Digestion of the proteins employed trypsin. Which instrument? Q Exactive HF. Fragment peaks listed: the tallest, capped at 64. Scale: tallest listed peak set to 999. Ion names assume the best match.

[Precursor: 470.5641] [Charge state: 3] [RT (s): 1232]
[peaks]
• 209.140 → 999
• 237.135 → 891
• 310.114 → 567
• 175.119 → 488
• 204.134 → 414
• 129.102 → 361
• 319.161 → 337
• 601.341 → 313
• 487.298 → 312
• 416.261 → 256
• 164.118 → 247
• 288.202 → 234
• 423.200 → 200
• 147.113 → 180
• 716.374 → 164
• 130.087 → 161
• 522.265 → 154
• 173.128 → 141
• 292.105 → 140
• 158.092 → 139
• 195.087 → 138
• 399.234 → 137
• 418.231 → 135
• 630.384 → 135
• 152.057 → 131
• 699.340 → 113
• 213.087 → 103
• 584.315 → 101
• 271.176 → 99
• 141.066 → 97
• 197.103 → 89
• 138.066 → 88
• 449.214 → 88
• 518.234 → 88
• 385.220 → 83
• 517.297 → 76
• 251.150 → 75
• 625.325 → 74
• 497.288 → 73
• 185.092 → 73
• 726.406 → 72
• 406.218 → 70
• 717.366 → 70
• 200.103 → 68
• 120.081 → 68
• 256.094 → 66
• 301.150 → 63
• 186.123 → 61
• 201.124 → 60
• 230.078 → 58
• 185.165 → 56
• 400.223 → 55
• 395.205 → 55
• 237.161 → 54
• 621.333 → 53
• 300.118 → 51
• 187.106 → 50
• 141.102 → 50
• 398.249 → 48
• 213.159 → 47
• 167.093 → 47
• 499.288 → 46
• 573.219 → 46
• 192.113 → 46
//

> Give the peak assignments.
y1-NH3 158.092
y1 175.119
internal-PD-CO 185.092
internal-AQ 200.103
a2 209.140
internal-PD 213.087
internal-DN 230.078
b2 237.135
y2-NH3 271.176
y2 288.202
internal-PDS 300.118
y3-H2O 398.249
y3-NH3 399.234
y3 416.261
b4 449.214
y4 487.298
b5-H2O 518.234
internal-PDSGTD 573.219
y5-NH3 584.315
y5 601.341
y6-NH3 699.340
y6 716.374

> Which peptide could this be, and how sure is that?
1. HVPDSGTDNAQLR - 99%